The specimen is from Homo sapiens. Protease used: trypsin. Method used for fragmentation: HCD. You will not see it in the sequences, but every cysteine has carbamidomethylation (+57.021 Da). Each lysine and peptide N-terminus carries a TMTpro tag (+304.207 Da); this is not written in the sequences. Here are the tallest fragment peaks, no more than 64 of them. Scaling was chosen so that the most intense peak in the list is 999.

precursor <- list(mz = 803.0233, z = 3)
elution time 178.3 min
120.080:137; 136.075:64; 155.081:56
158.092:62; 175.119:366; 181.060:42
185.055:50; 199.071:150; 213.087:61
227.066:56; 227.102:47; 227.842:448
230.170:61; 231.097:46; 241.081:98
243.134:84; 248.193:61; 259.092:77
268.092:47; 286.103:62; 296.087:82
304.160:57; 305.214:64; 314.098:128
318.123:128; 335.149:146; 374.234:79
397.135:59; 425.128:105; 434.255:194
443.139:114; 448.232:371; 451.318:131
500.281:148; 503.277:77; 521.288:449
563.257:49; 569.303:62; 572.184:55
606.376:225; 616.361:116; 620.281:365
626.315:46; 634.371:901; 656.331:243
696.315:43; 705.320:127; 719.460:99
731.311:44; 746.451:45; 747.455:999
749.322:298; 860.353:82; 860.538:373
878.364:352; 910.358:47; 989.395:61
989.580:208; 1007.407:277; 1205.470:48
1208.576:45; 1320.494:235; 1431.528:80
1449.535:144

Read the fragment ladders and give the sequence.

The precursor's neutral mass is 2406.048 Da, given m/z 803.0233 and charge 3+.

Reading from the C-terminal end, the y series starts at water plus a proton (19.018):
y1 175.119: +156.101 = R
y2 335.149: +160.030 = C(+57.02)
y3 448.232: +113.083 = L/I
y4 563.257: +115.025 = D
y5 620.281: +57.024 = G
y6 749.322: +129.041 = E
y7 878.364: +129.042 = E
y8 1007.407: +129.043 = E
Last y ion to whole peptide (MH+): 1399.65 = a stretch that the mass alone does not identify

Starting from a proton (1.007), the b series reads from the N-terminus:
b1 434.255: +433.248 = E with the terminal +304.21
b2 521.288: +87.033 = S
b3 634.371: +113.083 = L/I
b4 747.455: +113.084 = L/I
b5 860.538: +113.083 = L/I
b6 989.580: +129.042 = E

b 989.580 plus y 1007.407 differs from the neutral mass plus two protons by 411.08 = a stretch that the mass alone does not identify

Reading, N- to C-terminus: ESLLLE[411.08]EEEGDLCR (unresolved stretches are given as masses). L stands for leucine or isoleucine, which have the same mass.

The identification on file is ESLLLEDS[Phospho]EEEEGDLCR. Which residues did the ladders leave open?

DS[Phospho]E weighs 411.068, for the gap of 411.08.
Whole peptide: calculated 2406.047 Da, measured 2406.048.

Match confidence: high, 99%
Labelled peaks: b4 (747.455), b3 (634.371), b2 (521.288), b5 (860.538), y3 (448.232), y1 (175.119), y5 (620.281), y7 (878.364), y6 (749.322), y8 (1007.407), y11-H3PO4 (1320.494), a3 (606.376), b6 (989.580), b1 (434.255), y2 (335.149), y12-H3PO4 (1449.535), y2-NH3 (318.123), b3-H2O (616.361), a4 (719.460), int(EE-H2O) (241.081), int(LE) (243.134), y7-H2O (860.353), int(EE) (259.092), b2-H2O (503.277), intact tag (305.214), y1-NH3 (158.092), y8-H2O (989.395), y4 (563.257), y10-H3PO4 (1205.470), int(EE-CO) (231.097), y6-H2O (731.311)